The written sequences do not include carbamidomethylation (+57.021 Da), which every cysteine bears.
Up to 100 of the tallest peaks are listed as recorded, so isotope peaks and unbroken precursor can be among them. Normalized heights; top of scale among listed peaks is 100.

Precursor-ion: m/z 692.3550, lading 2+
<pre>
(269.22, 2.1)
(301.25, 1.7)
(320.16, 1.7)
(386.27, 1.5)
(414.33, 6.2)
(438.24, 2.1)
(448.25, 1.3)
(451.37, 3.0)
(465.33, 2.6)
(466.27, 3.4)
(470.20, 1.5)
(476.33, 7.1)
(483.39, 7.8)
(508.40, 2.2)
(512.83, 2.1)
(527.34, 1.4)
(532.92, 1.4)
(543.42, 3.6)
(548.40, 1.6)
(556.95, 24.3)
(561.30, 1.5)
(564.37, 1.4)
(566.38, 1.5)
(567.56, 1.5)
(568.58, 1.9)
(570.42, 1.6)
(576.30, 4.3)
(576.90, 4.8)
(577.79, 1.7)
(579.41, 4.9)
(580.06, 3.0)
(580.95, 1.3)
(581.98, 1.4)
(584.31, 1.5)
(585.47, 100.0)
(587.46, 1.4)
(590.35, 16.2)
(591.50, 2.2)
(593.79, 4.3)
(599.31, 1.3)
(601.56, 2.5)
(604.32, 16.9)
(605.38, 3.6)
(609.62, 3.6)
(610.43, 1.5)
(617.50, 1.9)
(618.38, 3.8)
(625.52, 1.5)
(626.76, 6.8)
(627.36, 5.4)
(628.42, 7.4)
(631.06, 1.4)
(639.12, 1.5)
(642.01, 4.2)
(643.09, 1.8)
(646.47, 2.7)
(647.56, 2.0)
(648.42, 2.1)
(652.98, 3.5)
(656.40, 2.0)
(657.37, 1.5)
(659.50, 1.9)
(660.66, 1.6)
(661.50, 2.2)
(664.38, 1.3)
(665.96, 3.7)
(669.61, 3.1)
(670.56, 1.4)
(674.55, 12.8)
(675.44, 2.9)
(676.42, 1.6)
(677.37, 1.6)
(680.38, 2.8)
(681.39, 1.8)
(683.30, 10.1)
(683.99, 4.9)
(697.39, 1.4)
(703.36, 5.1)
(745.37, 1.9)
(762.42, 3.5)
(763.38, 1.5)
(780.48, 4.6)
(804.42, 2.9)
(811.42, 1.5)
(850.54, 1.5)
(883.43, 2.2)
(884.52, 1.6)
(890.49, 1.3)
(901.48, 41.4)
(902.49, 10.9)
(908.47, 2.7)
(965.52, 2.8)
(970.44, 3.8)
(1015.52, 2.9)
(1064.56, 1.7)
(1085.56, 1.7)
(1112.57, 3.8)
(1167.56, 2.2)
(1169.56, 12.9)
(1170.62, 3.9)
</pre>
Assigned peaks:
y3+ 476.33
y4+ 604.32
y5+ 703.36
y6+ 804.42
y7+ 901.48
y8+ 1015.52
y9+ 1112.57
y9++ 556.95
y10+ 1169.56
y10++ 585.47
b5+ 483.39
b8+ 780.48
b9+ 908.47
b11++ 590.35
y7-H2O+ 883.43
b5-H2O+ 465.33
b5-NH3+ 466.27
b8-H2O+ 762.42
parent-H2O++ 683.30
y4+ isotope 605.38
y7-H2O+ isotope 884.52
y7+ isotope 902.49
y10+ isotope 1170.62
Top candidate: TLGPNPTVQRDW, probability 99%
PTMs: none; Theoretical neutral mass: 1382.6943 Da; Source protein: Cadherin-16 (CDH16, O75309); Protein positions: 705-716; Species: Homo sapiens; Precursor neutral mass: 1382.695 Da; Residues the ladder does not order: T1-L2, R10-D11

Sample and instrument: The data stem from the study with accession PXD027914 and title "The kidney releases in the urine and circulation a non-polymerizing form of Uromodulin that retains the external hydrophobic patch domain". Material from Homo sapiens was analysed. Conditions of this sample: method: Orbitrap Fusion Lumos, chymotrypsin digest, CID. Enzymatic digestion was performed using chymotrypsin. The fragments were produced by CID. The fragment scans are low resolution (about ±0.5 m/z).